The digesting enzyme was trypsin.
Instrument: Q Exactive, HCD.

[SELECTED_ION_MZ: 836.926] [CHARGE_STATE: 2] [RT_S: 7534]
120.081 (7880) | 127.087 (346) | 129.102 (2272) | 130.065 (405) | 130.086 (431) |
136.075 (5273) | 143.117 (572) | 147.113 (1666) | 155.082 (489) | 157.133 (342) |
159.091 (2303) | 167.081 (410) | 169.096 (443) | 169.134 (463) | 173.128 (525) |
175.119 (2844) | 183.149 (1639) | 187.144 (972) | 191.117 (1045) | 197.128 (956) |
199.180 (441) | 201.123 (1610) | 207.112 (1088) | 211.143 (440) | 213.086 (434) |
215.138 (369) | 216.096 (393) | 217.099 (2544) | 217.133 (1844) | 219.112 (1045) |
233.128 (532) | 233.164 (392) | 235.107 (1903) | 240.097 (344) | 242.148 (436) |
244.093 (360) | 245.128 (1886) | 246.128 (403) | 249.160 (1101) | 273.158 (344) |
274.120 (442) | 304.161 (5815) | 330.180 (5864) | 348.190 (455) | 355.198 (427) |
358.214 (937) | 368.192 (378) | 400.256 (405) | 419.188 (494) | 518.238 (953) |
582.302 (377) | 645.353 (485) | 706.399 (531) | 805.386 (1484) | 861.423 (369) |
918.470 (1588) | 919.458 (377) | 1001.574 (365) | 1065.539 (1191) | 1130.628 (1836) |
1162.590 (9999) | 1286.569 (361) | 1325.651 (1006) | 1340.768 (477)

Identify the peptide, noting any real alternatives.
FSLYPFLC[+57.0215]LLDER, probability 0.99

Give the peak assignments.
175.119	y1 +R
304.161	y2 +E
419.188	y3 +D
645.353	y5 +LL
805.386	y6 +C[+57.0215]
918.470	y7 +L
1065.539	y8 +F
1162.590	y9 +P
1325.651	y10 +Y
235.107	b2 +FS
348.190	b3 +L
217.099	b2-H2O
330.180	b3-H2O
207.112	a2
173.128	SL-CO internal
201.123	SL internal
217.133	PF-CO internal
245.128	PF internal
246.128	LC[+57.0215]-CO internal
274.120	LC[+57.0215] internal
358.214	PFL internal
518.238	PFLC[+57.0215] internal
120.081	imm F
136.075	imm Y

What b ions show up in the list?
b2 and b3.

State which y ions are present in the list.
y1, y2, y3, y5, y6, y7, y8, y9 and y10.

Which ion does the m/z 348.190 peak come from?
Peak at m/z 348.190, assigned b3: the first 3 residues (FSL), charge 1+.